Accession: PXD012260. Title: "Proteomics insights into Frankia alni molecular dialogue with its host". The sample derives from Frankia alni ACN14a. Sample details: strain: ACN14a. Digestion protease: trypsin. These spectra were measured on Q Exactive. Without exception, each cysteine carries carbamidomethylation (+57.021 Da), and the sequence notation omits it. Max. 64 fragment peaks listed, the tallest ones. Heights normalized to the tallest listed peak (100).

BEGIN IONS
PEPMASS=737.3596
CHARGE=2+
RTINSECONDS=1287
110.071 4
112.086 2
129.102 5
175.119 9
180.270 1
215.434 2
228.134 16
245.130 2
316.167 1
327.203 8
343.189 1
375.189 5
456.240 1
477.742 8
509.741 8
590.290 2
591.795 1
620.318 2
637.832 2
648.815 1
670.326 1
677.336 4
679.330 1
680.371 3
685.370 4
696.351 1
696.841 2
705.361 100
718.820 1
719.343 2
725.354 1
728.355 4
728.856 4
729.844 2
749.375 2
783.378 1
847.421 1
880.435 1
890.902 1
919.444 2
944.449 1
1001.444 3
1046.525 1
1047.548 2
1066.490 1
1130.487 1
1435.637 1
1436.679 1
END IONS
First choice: LNVEGPDEAAM[+15.9949]RR 99%
Modifications: oxidation on M11
Error: +0.3 ppm
Explained intensity: 77%
Bond coverage: 5 of 12
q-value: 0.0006
Protein's organism: Frankia alni
Stretches of unproven order: L1-N2, G5-D7, E8-R12
Peak identities:
- Imm-R-NH3, 112.086
- y(1), 175.119
- b(2), 228.134
- b(3), 327.203
- y(6)-CH4SO++, 343.189
- y(6)++, 375.189
- b(4), 456.240
- y(9)-CH4SO++, 477.742
- y(9)++, 509.741
- y(6)-CH4SO, 685.370
- precursor-CH4SO++, 705.361
- b(7), 725.354
- precursor-H2O++, 728.355
- precursor-NH3++, 728.856
- y(6), 749.375
- y(9)-NH3, 1001.444
- y(10)-NH3, 1130.487